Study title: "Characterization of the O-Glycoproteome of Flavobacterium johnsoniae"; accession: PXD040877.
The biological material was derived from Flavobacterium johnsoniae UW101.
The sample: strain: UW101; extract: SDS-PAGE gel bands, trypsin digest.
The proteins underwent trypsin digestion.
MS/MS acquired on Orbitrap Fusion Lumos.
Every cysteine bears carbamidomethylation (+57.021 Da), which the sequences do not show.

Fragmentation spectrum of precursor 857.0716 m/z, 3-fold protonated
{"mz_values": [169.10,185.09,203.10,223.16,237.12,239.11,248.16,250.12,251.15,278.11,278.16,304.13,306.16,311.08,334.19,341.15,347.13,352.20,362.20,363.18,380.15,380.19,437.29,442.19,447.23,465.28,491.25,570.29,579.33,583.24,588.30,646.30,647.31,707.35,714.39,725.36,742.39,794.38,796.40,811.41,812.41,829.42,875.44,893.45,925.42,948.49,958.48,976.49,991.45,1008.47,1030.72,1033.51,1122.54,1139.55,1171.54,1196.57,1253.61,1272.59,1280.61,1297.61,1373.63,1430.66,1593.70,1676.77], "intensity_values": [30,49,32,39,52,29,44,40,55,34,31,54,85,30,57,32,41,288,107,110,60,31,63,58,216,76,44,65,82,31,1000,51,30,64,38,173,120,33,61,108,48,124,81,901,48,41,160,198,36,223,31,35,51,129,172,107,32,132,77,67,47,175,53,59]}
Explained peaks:
m/z 169.10: int. PA
m/z 185.09: int. TT-H2O
m/z 203.10: int. TT
m/z 223.16: int. HL-CO
m/z 237.12: y4-H2O++
m/z 239.11: int. TH
m/z 248.16: y2
m/z 250.12: int. NY-CO
m/z 251.15: int. HL
m/z 278.11: int. NY
m/z 306.16: int. PAH
m/z 334.19: b3-H2O
m/z 341.15: int. PEN
m/z 352.20: b3
m/z 362.20: y3
m/z 363.18: y6++
m/z 380.15: int. TYD
m/z 437.29: a4
m/z 442.19: int. PENT
m/z 447.23: y8++
m/z 465.28: b4
m/z 491.25: y4
m/z 579.33: b5
m/z 588.30: y5
m/z 646.30: int. PAHPEN
m/z 707.35: y6-H2O
m/z 714.39: a6
m/z 725.36: y6
m/z 742.39: b6
m/z 796.40: y7
m/z 811.41: b7-H2O
m/z 829.42: b7
m/z 875.44: y8-H2O
m/z 893.45: y8
m/z 948.49: a8
m/z 958.48: b8-H2O
m/z 976.49: b8
m/z 991.45: b17++
m/z 1008.47: y9
m/z 1122.54: b9-NH3
m/z 1139.55: b9
m/z 1171.54: y10
m/z 1196.57: b10
m/z 1272.59: y11
m/z 1297.61: b11
m/z 1373.63: y12
m/z 1430.66: y13
m/z 1676.77: b14
Hits:
#1 LTHLNYSFYGTTYDPAHPENTK - confident, 99%
Elemental formula: C117H165N29O37 | Theoretical neutral mass: 2568.1921 Da | Precursor mass error: +0.3 ppm | Intensity explained: 90% | From protein: Chitinase ChiA (chiA, A5FB63) | Species: Flavobacterium johnsoniae | Neutral mass: 2568.193 Da | Order taken from the database: L1-H3, T21-K22